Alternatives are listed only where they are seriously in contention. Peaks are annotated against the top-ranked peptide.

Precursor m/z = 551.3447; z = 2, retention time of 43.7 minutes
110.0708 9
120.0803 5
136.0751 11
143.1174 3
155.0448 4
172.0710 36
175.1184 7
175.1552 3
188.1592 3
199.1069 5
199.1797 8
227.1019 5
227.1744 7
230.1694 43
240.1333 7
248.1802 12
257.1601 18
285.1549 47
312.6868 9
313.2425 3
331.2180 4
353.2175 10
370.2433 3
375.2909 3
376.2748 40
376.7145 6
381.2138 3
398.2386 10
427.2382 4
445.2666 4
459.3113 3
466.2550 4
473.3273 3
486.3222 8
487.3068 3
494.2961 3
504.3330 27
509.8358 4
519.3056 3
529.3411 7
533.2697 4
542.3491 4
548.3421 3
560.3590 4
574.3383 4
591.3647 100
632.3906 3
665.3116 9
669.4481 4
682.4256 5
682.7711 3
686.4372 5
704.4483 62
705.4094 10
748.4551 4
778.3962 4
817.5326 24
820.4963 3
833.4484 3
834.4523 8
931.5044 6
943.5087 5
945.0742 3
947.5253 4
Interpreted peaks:
376.27,y(1)
504.33,y(2)
591.36,y(3)
704.45,y(4)
817.53,y(5)
172.07,b(2)
285.15,b(3)
398.24,b(4)
486.32,y(2)-H2O
487.31,y(2)-NH3
574.34,y(3)-NH3
686.44,y(4)-H2O
155.04,b(2)-NH3
381.21,b(4)-NH3
494.30,b(5)-NH3
257.16,a(3)
370.24,a(4)
199.18,int IL-CO
227.17,int IL
230.17,intact tag
Suggested sequence: GNILLSQK[TMT6plex]
Est. probability: 99%
Modified residues: a TMT 6/10/11-plex tag on K8
Theoretical neutral mass: 1100.6756 Da
Precursor error: -0.7 ppm
Protein: Hydroxysteroid 17-beta dehydrogenase 4 (HSD17B4, A0ABI7YI61)
Protein positions: 747-754
Species: Felis catus

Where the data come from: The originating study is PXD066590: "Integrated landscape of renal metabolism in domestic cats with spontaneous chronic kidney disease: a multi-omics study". Species: Felis catus. Recorded for this sample: material: kidney cortex. The peptides come from proteins digested with trypsin. For these measurements the instrument was Orbitrap Fusion Lumos.